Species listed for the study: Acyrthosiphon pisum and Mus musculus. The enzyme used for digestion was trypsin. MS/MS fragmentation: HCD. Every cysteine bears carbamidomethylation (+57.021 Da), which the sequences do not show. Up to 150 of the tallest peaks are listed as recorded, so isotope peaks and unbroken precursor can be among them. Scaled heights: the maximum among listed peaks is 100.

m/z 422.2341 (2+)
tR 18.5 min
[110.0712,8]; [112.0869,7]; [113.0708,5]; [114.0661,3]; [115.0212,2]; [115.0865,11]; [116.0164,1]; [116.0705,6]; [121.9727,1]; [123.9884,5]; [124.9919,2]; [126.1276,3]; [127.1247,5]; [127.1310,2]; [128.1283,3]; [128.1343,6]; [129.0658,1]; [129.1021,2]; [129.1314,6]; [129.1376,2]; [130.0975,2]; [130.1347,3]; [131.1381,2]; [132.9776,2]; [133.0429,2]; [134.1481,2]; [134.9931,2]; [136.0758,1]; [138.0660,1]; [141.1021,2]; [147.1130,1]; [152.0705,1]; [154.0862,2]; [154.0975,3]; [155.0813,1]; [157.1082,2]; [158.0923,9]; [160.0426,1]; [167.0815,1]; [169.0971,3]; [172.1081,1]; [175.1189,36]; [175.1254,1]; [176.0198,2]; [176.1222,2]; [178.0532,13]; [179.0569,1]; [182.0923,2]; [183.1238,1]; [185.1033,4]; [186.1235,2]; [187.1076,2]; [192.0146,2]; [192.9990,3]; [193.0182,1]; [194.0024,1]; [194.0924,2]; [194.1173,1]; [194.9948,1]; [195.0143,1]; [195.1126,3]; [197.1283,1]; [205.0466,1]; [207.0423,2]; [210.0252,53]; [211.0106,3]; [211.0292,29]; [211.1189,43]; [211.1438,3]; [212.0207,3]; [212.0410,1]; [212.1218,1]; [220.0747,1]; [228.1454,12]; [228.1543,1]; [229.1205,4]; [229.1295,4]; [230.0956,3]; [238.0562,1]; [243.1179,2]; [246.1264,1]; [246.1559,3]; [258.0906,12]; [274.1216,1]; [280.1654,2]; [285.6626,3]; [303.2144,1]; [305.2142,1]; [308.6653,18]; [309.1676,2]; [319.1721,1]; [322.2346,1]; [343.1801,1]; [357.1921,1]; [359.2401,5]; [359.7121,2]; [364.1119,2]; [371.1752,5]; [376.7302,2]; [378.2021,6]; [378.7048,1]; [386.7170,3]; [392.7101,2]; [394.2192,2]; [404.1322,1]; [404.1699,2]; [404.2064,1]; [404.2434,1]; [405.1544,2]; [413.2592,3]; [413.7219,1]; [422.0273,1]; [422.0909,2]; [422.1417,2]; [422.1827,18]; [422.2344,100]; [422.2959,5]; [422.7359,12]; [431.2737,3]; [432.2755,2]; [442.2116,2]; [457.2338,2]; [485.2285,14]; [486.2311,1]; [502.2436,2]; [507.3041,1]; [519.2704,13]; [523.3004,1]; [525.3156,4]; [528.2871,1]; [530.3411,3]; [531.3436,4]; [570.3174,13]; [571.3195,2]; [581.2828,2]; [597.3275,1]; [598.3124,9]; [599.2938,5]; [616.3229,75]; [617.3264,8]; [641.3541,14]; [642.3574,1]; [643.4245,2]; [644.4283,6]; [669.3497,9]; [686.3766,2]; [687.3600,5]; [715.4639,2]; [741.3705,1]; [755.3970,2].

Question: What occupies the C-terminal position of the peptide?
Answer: Arginine (R)

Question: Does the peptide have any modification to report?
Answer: The answer is no.

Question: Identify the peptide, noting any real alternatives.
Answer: ARPCIAR (confident, 99%)

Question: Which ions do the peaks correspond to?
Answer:
112.0869 imm R-NH3
133.0429 imm C(cam)
157.1082 y1-H2O
158.0923 y1-NH3
175.1189 y1
176.1222 y1 iso1
211.1189 b2-NH3
228.1454 b2
229.1295 y2-NH3
230.0956 int(PC-CO)
243.1179 b4²⁺
246.1264 int(CI-CO)
246.1559 y2
258.0906 int(PC)
274.1216 int(CI)
308.6653 y5²⁺
309.1676 y5²⁺ iso1
359.2401 y3
371.1752 int(PCI)
378.2021 y6-NH3²⁺
378.7048 y6-NH3²⁺ iso1
386.7170 y6²⁺
413.7219 precursor-NH3²⁺
422.2344 precursor²⁺
422.7359 precursor²⁺ iso1
442.2116 int(PCIA)
457.2338 a4
485.2285 b4
486.2311 b4 iso1
502.2436 y4-NH3
519.2704 y4
570.3174 a5
571.3195 a5 iso1
581.2828 b5-NH3
598.3124 b5
599.2938 y5-NH3
616.3229 y5
617.3264 y5 iso1
641.3541 a6
642.3574 a6 iso1
669.3497 b6
755.3970 y6-NH3

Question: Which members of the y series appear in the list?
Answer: y1, y2, y3, y4, y5 and y6.

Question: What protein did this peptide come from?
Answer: Argininosuccinate synthase (Ass1, P16460, Mus musculus), residues 94 to 100.

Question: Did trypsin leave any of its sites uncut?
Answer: None.

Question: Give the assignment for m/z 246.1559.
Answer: You are looking at y2 at m/z 246.1559, which corresponds to the last 2 residues (AR), charge 1+.